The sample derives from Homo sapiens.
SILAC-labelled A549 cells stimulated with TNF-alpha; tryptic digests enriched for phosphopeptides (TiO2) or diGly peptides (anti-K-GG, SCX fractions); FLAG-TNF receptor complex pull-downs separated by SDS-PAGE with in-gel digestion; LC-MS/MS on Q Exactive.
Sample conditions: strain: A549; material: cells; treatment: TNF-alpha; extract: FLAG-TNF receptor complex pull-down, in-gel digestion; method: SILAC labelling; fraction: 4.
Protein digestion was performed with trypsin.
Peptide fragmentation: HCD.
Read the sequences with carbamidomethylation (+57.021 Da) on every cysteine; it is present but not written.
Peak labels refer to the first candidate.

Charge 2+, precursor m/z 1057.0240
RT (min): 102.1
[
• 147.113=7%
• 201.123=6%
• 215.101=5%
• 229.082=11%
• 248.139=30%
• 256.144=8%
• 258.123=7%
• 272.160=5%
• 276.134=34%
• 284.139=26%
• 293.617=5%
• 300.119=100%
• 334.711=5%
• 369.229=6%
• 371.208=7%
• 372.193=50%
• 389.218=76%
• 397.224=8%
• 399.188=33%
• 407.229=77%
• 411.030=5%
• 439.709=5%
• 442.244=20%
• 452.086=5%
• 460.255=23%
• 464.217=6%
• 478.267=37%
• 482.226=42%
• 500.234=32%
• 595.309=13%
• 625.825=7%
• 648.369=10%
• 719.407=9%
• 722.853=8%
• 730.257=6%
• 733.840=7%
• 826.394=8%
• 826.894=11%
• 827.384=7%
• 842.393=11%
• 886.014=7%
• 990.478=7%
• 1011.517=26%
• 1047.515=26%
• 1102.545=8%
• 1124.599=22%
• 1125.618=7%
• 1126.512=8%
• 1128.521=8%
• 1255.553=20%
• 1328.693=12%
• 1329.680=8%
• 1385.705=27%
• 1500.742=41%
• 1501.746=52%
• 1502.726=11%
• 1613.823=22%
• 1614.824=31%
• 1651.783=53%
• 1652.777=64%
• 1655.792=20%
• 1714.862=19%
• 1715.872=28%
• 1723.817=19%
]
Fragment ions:
y1 +K	147.11
y3 +PY	407.23
y4 +A	478.27
y6 +GL	648.37
y7 +A	719.41
y9 +YE	1011.52
y10 +I	1124.60
y12 +GF	1328.69
y13 +G	1385.71
y14 +D	1500.74
y15 +L	1613.82
y16 +T	1714.86
b2 +(+42.01)-AD	229.08
b3 +A	300.12
b4 +V	399.19
b5 +T	500.23
b9	842.39
b11 +FI	1102.55
y3-H2O	389.22
y4-H2O	460.26
b5-H2O	482.23
b6-H2O	595.31
VT internal	201.12
AVT internal	272.16
y14 M+1	1501.75
y15 M+1	1614.82
y16 M+1	1715.87
Proposed sequence: (+42.01)-ADAVTLDGGFIYEAGLAPYK
Confidence: 90%
Modified residues: acetylation on the N-terminus; Calculated mass: 2112.0415 Da; Share of listed intensity explained: 59%; Protein: Lactotransferrin (LTF, P02788); Residues: 73-92; Precursor neutral mass: 2112.033 Da; Residues whose order the peaks leave open: A1-D2, Y12-E13, G15-L16, P18-Y19